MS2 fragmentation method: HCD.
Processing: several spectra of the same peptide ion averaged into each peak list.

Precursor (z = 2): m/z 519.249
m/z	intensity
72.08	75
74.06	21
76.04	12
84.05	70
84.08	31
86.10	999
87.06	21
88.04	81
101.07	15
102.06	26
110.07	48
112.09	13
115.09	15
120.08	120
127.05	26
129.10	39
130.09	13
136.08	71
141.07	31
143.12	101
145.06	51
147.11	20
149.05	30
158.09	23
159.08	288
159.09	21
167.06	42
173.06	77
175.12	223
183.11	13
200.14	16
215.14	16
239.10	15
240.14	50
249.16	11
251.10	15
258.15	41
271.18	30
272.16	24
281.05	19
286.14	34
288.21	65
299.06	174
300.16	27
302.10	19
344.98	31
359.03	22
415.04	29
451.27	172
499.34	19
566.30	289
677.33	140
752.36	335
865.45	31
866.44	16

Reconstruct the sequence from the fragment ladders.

Precursor at m/z 519.249 and 2+, hence neutral mass 1036.483 Da.

Reading from the C-terminal end, the y series starts at water plus a proton (19.018):
y1 175.12: +156.10 = R
y2 288.21: +113.09 = L/I
y3 451.27: +163.06 = Y
y4 566.30: +115.03 = D
y? 752.36: +186.06 = possibly W, or A + D, or E + G (order not shown)
y? 865.45: +113.09 = L/I
MH+ minus the last y ion: 172.04 = possibly D + G (order not shown)

Take a proton (1.007) as the start and read the b series from the N-terminus:
b2 173.06: +172.05 = possibly D + G (order not shown)
b3 286.14: +113.08 = L/I

Partial sequence: <172.05>L<186.06>DYLR. I and L are not distinguished.

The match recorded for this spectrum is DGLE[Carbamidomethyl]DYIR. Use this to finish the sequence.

172.05 = DG (calculated 172.048)
186.06 = E[Carbamidomethyl] (calculated 186.064)
Calculated mass 1036.483 Da; observed 1036.483 Da.

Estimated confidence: highly likely, 95%
Peak assignments: 86.10 imm(L/I), 88.04 a_1, 112.09 imm(R-NH3), 136.08 imm(Y), 145.06 a_2, 158.09 y_1-NH3, 173.06 b_2, 175.12 y_1, 258.15 a_3, 271.18 y_2-NH3, 272.16 internal LE[Carbamidomethyl]-CO, 286.14 b_3, 288.21 y_2, 300.16 internal LE[Carbamidomethyl], 302.10 internal E[Carbamidomethyl]D, 451.27 y_3, 566.30 y_4, 752.36 y_5, 865.45 y_6, 866.44 y_6 M+1